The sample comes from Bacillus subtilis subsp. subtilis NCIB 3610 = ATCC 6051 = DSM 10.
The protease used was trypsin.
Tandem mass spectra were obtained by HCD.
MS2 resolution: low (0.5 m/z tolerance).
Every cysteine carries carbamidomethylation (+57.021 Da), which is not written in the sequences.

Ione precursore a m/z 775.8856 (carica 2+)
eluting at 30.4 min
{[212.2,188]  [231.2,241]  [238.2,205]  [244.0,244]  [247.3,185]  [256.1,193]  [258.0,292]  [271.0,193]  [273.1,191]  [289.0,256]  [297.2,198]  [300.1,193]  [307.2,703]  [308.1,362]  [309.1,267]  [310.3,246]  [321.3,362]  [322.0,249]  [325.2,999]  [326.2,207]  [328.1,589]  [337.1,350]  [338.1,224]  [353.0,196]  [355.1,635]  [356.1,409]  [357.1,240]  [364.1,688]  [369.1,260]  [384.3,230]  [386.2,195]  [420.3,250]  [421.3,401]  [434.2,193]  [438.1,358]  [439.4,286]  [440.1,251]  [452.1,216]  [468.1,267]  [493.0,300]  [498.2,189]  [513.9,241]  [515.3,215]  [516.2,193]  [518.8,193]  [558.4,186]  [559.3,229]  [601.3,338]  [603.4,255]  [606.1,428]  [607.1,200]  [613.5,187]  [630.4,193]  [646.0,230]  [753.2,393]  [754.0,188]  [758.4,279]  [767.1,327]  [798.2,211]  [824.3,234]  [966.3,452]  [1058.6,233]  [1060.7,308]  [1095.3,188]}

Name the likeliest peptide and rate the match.
KAQQEAAAFLEGCK
Certainty: 0.99
Not ruled out: n/a

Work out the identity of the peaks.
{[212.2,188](unassigned)  [231.2,241](unassigned)  [238.2,205](unassigned)  [244.0,244](unassigned)  [247.3,185](unassigned)  [256.1,193](unassigned)  [258.0,292](unassigned)  [271.0,193](unassigned)  [273.1,191](unassigned)  [289.0,256](y2-H2O)  [297.2,198](unassigned)  [300.1,193](a3)  [307.2,703](y2)  [308.1,362](unassigned)  [309.1,267](unassigned)  [310.3,246](unassigned)  [321.3,362](unassigned)  [322.0,249](unassigned)  [325.2,999](unassigned)  [326.2,207](unassigned)  [328.1,589](b3)  [337.1,350](unassigned)  [338.1,224](unassigned)  [353.0,196](unassigned)  [355.1,635](unassigned)  [356.1,409](unassigned)  [357.1,240](unassigned)  [364.1,688](y3)  [369.1,260](unassigned)  [384.3,230](unassigned)  [386.2,195](unassigned)  [420.3,250](unassigned)  [421.3,401](unassigned)  [434.2,193](unassigned)  [438.1,358](b4-H2O)  [439.4,286](unassigned)  [440.1,251](unassigned)  [452.1,216](unassigned)  [468.1,267](unassigned)  [493.0,300](y4)  [498.2,189](unassigned)  [513.9,241](unassigned)  [515.3,215](unassigned)  [516.2,193](unassigned)  [518.8,193](unassigned)  [558.4,186](unassigned)  [559.3,229](unassigned)  [601.3,338](unassigned)  [603.4,255](unassigned)  [606.1,428](y5)  [607.1,200](y5 isotope)  [613.5,187](unassigned)  [630.4,193](unassigned)  [646.0,230](unassigned)  [753.2,393](y6)  [754.0,188](y6 isotope)  [758.4,279](unassigned)  [767.1,327](prec-H2O++)  [798.2,211](b8)  [824.3,234](y7)  [966.3,452](y9)  [1058.6,233](b10)  [1060.7,308](unassigned)  [1095.3,188](y10)}

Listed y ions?
y2, y3, y4, y5, y6, y7, y9 and y10.